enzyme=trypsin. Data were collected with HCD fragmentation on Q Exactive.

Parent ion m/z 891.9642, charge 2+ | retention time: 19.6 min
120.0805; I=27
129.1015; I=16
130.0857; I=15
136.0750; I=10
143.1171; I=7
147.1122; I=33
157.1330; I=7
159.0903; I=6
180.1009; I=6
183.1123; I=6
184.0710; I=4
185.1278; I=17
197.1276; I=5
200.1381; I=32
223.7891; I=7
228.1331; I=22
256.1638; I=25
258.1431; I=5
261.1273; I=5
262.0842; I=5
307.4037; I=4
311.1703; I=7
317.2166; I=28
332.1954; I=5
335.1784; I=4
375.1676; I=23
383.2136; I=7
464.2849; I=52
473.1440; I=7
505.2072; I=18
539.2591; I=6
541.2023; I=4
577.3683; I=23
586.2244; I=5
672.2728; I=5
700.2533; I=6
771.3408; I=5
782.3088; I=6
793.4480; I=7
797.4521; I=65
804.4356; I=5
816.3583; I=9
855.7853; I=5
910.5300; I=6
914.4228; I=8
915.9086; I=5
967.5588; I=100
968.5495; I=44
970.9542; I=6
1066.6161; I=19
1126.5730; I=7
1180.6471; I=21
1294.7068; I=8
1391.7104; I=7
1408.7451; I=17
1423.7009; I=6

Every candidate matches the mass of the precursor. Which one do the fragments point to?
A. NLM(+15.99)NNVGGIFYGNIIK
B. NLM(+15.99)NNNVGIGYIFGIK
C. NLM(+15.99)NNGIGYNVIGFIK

(B)

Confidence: confident, 99%
Annotated peaks:
y9: 967.5588
y7: 797.4521
y4: 464.2849
y1: 147.1122
a2: 200.1381
y3: 317.2166
imm. F: 120.0805
y5: 577.3683
b3: 375.1676
b2: 228.1331
y10: 1066.6161
y13: 1408.7451
y1-H2O: 129.1015
y1-NH3: 130.0857
imm. Y: 136.0750
b7: 816.3583
y12: 1294.7068
b3-CH4SO: 311.1703
y8: 910.5300
b5-NH3: 586.2244
internal LM(+15.99): 261.1273
internal M(+15.99)N: 262.0842